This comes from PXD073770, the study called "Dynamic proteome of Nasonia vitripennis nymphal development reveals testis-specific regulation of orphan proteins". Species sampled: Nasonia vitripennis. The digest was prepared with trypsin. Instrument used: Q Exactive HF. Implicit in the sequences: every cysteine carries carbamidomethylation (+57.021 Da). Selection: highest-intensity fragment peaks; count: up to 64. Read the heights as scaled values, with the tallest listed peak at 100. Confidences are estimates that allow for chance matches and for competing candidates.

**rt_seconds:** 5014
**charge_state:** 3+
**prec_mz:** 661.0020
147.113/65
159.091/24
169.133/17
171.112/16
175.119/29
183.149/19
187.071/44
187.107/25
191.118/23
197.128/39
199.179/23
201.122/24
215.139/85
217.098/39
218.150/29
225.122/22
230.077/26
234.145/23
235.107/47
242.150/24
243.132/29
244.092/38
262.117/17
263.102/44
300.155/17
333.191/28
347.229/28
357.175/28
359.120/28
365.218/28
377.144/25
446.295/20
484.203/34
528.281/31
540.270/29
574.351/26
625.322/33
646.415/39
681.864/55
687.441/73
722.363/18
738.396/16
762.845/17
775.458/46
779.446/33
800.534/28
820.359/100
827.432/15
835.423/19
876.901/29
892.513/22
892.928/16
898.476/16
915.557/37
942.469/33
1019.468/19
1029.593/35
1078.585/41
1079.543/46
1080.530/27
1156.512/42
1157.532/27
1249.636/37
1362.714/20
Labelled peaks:
- y1+ +K, 147.113
- y2+ +A, 218.150
- y3+ +F, 365.218
- y4+ +Y, 528.281
- y7+ +DWI, 942.469
- y8++ +H, 540.270
- y10+ +GL, 1249.636
- y10++, 625.322
- y11+ +I, 1362.714
- y11++, 681.864
- b2+ +FD, 263.102
- b3+ +N, 377.144
- y2-NH3+, 201.122
- a2+, 235.107
- internal NEI, 357.175
- internal DNE, 359.120
- Imm-W, 159.091
ID: FDNEIIGLHDWIYFAK
Confidence: high
Runners-up: none close
Mass error: +3.0 ppm
Share of listed intensity explained: 29%
Backbone bonds with an ion: 10 of 15
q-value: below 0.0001
Source protein: EndoU domain-containing protein (100123127, A0A7M7TAS4)
Protein's organism: Nasonia vitripennis
Observed mass: 1979.984 Da